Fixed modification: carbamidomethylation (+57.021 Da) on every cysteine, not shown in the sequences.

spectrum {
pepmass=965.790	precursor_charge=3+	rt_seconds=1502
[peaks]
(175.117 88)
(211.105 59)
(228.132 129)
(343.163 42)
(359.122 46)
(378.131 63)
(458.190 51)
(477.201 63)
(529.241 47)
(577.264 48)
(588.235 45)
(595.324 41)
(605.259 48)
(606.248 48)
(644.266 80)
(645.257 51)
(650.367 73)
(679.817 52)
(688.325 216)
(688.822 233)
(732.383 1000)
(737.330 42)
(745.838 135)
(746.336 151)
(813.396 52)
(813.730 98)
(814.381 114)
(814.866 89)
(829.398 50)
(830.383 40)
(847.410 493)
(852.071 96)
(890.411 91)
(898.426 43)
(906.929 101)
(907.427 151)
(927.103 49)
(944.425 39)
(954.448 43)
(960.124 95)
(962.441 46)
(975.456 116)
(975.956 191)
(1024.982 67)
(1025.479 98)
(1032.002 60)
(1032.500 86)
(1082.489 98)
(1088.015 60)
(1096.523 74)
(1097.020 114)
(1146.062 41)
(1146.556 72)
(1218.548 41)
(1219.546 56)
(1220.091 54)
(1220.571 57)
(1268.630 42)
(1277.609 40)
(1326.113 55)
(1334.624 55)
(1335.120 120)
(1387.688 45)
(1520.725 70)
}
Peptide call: VQDDFVEIHGKHN(deam)ERQDDHGYISR
Match probability: 90%
Next best: VQDDFVEIHGKHNERQ(deam)DDHGYISR (5%)
Mods: deamidation on N13; Monoisotopic mass: 2894.3332 Da; Explained intensity: 77%; From protein: Alpha-crystallin A chain (CRYAA, P02489); Measured neutral mass: 2894.348 Da
Annotation, assuming the first: 595.324 [y5]; 732.383 [y6]; 847.410 [y7]; 962.441 [y8]; 688.325 [y11^2]; 745.838 [y12^2]; 906.929 [y15^2]; 975.456 [y16^2]; 1032.002 [y17^2]; 1096.523 [y18^2]; 1146.062 [y19^2]; 1334.624 [y22^2]; 343.163 [b3]; 458.190 [b4]; 605.259 [b5]; 1268.630 [b11]; 1520.725 [b13]; 1024.982 [b17^2]; 1082.489 [b18^2]; 829.398 [y7-18]; 830.383 [y7-17]; 944.425 [y8-18]; 679.817 [y11-17^2]; 737.330 [y12-17^2]; 1088.015 [y18-17^2]; 1326.113 [y22-17^2]; 588.235 [b5-17]; 1387.688 [b12-18]; 577.264 [a5]; 960.124 [prec-17^3]; 359.122 [internal QDD]; 378.131 [internal DDF]; 477.201 [internal DDFV]; 529.241 [internal N(deam)ERQ]; 688.822 [y11^2 M+1]; 746.336 [y12^2 M+1]; 907.427 [y15^2 M+1]; 975.956 [y16^2 M+1]; 1025.479 [b17^2 M+1]; 1032.500 [y17^2 M+1]; 1097.020 [y18^2 M+1]; 1146.556 [y19^2 M+1]; 1335.120 [y22^2 M+1]

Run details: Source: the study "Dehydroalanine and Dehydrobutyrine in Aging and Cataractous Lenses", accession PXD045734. Source organism: Homo sapiens. The sample: material: lens fiber cells; extract: urea-insoluble fraction. Digestion of the proteins employed trypsin. How were the spectra acquired? On Q Exactive, using HCD.